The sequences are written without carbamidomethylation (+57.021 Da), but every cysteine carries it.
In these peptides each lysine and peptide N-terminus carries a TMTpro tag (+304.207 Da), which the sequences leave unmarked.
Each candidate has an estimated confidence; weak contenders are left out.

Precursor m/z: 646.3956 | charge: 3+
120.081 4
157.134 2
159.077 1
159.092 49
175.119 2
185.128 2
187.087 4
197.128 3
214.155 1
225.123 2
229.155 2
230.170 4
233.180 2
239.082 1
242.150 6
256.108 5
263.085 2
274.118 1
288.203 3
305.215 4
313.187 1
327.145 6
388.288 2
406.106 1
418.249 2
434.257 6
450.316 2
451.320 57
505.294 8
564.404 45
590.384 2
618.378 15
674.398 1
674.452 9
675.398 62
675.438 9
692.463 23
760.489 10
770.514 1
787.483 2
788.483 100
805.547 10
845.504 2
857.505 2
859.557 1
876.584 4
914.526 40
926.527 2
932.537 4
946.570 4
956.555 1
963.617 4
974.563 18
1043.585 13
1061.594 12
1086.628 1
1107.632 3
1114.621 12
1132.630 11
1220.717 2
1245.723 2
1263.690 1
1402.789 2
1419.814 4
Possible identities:
- EALGLWSALQLK, 99%
Mods: only the fixed ones; Chemical formula: C78[13C]14H151N17[15N]4O23; Precursor error: +0.4 ppm; Explained intensity: 82%; Cleavages seen: 11 of 11; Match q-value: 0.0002; Observed mass: 1936.165 Da; Order not shown by the fragments: none
Explained peaks:
- 157.134: int(AL-CO)
- 159.077: int(SA)
- 159.092: Imm-W
- 185.128: int(AL)
- 214.155: int(LQ-CO)
- 242.150: int(LQ)
- 256.108: int(WS-H2O)
- 274.118: int(WS)
- 305.215: cleaved tag
- 313.187: int(ALQ)
- 434.257: b1
- 451.320: y1
- 505.294: b2
- 564.404: y2
- 590.384: a3
- 618.378: b3
- 674.452: y3-H2O
- 675.398: b4
- 675.438: y3-NH3
- 692.463: y3
- 760.489: a5
- 788.483: b5
- 805.547: y4
- 859.557: y5-NH3
- 876.584: y5
- 946.570: a6
- 956.555: b6-H2O
- 963.617: y6
- 974.563: b6
- 1043.585: b7-H2O
- 1061.594: b7
- 1114.621: b8-H2O
- 1132.630: b8
- 1245.723: b9

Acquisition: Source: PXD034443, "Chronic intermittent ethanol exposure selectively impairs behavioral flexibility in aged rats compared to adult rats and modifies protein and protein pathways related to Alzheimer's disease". The sample material stems from Rattus norvegicus. Sample conditions: material: hippocampus; time: young adult (8 weeks old at start); tmt mix: ethanol gavage and water gavage rats; fraction: 21. The proteins were cleaved with trypsin. For these measurements the instrument was Q Exactive HF.